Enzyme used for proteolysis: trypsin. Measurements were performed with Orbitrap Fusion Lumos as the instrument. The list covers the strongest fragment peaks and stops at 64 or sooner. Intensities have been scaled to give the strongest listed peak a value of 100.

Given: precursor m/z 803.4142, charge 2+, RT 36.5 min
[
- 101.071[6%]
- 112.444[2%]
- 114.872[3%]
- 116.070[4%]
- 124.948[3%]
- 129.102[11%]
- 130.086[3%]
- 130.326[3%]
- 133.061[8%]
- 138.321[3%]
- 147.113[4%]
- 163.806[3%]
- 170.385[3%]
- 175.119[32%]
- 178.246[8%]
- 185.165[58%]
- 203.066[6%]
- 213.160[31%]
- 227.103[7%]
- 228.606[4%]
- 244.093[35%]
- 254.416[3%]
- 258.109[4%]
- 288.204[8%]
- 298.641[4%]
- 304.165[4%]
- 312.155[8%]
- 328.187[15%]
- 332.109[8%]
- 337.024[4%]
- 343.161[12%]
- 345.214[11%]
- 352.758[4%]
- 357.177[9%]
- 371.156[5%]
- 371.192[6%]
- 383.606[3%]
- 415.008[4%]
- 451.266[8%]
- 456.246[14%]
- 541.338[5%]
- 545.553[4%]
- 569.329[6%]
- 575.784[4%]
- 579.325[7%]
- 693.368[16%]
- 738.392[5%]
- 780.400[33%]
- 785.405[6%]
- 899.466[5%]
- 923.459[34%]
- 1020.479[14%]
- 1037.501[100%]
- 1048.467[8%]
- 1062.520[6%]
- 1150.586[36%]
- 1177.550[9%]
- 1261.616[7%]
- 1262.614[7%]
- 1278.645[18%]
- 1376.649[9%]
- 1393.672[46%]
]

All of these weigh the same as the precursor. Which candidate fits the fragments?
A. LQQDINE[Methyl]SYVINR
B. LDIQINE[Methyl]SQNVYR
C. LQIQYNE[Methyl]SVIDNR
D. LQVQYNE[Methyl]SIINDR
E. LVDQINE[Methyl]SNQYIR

Option E: LVDQINE[Methyl]SNQYIR. Matching b and y ions: 1 for A, 1 for B, 1 for C, 1 for D and 15 for E.

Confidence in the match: 0.90
Ion assignments:
- 175.119: y1
- 288.204: y2
- 451.266: y3
- 579.325: y4
- 693.368: y5
- 780.400: y6
- 923.459: y7
- 1037.501: y8
- 1150.586: y9
- 1278.645: y10
- 1393.672: y11
- 213.160: b2
- 328.187: b3
- 456.246: b4
- 569.329: b5
- 1020.479: y8-NH3
- 1261.616: y10-NH3
- 1376.649: y11-NH3
- 185.165: a2
- 541.338: a5
- 244.093: int DQ
- 258.109: int NE[Methyl]
- 343.161: int VDQ
- 357.177: int DQI
- 371.192: int INE[Methyl]
- 101.071: Imm-Q
- 1262.614: y10-NH3 iso1